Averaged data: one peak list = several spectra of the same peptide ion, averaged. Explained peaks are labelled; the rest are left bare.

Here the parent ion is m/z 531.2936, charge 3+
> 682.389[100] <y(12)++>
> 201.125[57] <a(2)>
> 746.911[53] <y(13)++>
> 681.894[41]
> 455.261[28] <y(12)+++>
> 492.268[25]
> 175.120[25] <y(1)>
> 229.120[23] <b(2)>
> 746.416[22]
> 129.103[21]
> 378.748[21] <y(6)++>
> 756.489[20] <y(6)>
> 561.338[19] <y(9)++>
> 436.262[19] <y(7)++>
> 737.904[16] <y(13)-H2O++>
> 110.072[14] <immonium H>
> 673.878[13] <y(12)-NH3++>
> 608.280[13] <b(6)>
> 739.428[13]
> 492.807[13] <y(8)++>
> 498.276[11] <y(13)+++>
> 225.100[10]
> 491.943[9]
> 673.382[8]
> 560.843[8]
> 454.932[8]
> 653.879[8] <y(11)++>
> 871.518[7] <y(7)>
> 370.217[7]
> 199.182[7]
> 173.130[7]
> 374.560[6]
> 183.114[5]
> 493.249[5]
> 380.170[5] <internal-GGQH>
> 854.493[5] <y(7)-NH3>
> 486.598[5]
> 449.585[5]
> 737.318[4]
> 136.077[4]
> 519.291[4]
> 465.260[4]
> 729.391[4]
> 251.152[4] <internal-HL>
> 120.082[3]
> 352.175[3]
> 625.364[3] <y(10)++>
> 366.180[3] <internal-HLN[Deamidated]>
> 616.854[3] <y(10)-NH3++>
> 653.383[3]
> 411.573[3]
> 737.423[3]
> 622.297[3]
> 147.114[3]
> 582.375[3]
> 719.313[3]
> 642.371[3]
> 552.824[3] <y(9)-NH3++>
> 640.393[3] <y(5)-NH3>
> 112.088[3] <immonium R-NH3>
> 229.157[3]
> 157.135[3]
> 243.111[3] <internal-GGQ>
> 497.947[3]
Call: VEGGQHLN[Deamidated]VNVLRR
Probability correct: 98%
Modifications: deamidation on N8 | Molecular formula: C67H114N24O21 | Calculated mass: 1590.8590 Da | Bond coverage: 9 of 13 | Protein match: Autonomous glycyl radical cofactor (grcA, P68066) | Position in protein: 67-80

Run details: The material is from Escherichia coli. Fragmentation: HCD.